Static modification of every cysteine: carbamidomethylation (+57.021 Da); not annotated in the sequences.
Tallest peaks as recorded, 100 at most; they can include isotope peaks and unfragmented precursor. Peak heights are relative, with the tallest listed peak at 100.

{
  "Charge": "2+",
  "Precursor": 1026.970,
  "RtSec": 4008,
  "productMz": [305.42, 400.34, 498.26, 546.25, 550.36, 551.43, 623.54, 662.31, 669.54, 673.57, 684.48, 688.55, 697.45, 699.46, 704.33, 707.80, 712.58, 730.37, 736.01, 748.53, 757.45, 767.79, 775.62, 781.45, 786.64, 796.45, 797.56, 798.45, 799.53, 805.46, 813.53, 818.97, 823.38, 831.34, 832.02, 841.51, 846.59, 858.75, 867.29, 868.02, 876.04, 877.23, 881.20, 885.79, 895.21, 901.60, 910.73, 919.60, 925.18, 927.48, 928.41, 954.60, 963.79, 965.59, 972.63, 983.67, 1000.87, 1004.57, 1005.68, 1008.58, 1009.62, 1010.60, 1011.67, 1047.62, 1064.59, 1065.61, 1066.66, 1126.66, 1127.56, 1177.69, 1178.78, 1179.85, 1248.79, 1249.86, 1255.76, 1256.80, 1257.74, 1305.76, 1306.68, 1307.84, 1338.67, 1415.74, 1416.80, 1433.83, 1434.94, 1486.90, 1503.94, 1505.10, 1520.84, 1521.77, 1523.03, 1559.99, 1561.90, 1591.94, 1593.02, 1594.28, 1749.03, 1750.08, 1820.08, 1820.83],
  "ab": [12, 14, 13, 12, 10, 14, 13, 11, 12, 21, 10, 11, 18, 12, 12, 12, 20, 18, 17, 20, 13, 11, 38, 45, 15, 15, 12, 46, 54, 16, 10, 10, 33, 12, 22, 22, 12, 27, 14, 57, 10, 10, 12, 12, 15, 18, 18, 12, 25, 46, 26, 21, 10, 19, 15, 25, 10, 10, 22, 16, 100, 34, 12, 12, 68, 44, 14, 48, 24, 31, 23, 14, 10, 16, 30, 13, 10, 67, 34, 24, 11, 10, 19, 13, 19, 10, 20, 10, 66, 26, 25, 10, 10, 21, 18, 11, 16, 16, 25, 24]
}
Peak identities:
305.42 → y3
550.36 → y5
697.45 → y6
798.45 → y7
927.48 → y8
1064.59 → y9
1177.69 → y10
1248.79 → y11
1305.76 → y12
1433.83 → y13
1520.84 → y14
1591.94 → y15
796.45 → y15++
832.02 → y16++
925.18 → y18++
748.53 → b8
805.46 → b9
1126.66 → b12
1255.76 → b13
781.45 → y7-NH3
1415.74 → y13-H2O
1416.80 → y13-NH3
730.37 → b8-H2O
972.63 → b11-NH3
1338.67 → b14-H2O
928.41 → y8 M+1
1065.61 → y9 M+1
1127.56 → b12 M+1
1178.78 → y10 M+1
1256.80 → b13 M+1
1306.68 → y12 M+1
1521.77 → y14 M+1
1593.02 → y15 M+1
Peptide call: FGDAAASQGALHETFNMASK
Confidence in the match: 99%
Mods: none | Monoisotopic mass: 2051.9371 Da | Bond coverage: 14 of 19 | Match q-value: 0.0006 | Species: Myxococcus xanthus | Stretches of unproven order: F1-G2, D3-A4, N16-M17, A18-K20

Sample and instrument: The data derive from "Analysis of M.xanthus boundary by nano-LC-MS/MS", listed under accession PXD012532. Sample species: Myxococcus xanthus DK 1622. The sample: strain: DK1622; material: colony cells from interaction zone; medium: CTT agar (1.5%); pairing: wild type with wild type (non-boundary); genotype: wild type. The enzyme used for digestion was trypsin. The measurements used LTQ Orbitrap Velos as the mass spectrometer and CID for fragmentation. MS2 resolution: low (0.5 m/z tolerance).